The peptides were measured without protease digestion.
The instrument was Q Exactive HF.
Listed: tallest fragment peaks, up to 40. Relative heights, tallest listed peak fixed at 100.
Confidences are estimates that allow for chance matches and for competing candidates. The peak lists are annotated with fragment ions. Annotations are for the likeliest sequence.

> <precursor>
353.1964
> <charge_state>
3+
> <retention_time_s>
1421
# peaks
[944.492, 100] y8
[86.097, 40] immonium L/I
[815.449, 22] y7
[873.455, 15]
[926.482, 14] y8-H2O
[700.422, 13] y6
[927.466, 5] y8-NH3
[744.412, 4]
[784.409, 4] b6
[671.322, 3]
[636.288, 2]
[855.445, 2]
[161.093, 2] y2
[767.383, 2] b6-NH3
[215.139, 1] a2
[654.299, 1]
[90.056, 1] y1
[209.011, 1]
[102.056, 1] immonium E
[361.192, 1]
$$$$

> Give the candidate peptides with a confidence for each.
IEDRNRIAA
Assignment confidence: very strong, 99%

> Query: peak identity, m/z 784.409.
The ion at m/z 784.409 is b6, corresponding to the first 6 residues (IEDRNR), charge 1+.

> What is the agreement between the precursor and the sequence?
By calculation the m/z is 353.1965, which means an error of -0.2 ppm.

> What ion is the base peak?
You are looking at y8 at m/z 944.492, which corresponds to the last 8 residues (EDRNRIAA), charge 1+.

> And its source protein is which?
Interferon-induced helicase C domain-containing protein 1 (IFIH1, Q9BYX4), residues 146 to 154.